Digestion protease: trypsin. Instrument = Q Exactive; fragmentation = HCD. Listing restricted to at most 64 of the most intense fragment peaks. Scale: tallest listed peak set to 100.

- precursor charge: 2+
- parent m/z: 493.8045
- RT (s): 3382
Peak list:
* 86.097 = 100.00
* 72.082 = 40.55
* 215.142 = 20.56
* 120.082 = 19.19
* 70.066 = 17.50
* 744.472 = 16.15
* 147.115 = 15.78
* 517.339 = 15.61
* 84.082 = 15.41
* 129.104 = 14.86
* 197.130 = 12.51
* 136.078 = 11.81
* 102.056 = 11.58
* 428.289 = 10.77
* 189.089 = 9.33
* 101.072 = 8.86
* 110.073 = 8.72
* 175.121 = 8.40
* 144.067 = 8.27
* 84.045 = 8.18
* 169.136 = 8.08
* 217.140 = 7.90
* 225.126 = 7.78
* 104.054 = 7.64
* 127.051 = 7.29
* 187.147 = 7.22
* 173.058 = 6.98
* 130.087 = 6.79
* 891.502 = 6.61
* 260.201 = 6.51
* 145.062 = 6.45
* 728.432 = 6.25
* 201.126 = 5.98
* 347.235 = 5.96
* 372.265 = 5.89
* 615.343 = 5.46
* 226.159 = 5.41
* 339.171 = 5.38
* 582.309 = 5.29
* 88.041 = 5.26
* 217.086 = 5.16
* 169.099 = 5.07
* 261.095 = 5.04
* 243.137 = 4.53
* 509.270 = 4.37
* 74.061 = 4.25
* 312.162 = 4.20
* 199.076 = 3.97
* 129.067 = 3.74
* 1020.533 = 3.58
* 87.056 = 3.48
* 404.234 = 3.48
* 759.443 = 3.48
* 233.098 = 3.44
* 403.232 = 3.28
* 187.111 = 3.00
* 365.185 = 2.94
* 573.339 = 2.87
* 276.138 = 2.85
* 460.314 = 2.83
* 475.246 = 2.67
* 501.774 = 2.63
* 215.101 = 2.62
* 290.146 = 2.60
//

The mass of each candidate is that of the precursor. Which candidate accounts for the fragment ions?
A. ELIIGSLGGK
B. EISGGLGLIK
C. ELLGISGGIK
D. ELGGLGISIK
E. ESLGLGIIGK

D: ELGGLGISIK. Per candidate, the matched b and y ions number 3 for A, 4 for B, 4 for C, 7 for D and 2 for E.

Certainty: firm
Ion assignments:
84.045 imm E-H2O
84.082 imm K-NH3
86.097 imm L/I
102.056 a1
129.104 y1-H2O
130.087 y1-NH3
147.115 y1
215.142 a2
225.126 b2-H2O
243.137 b2
260.201 y2
339.171 b4-H2O
347.235 y3
460.314 y4
517.339 y5
744.472 y8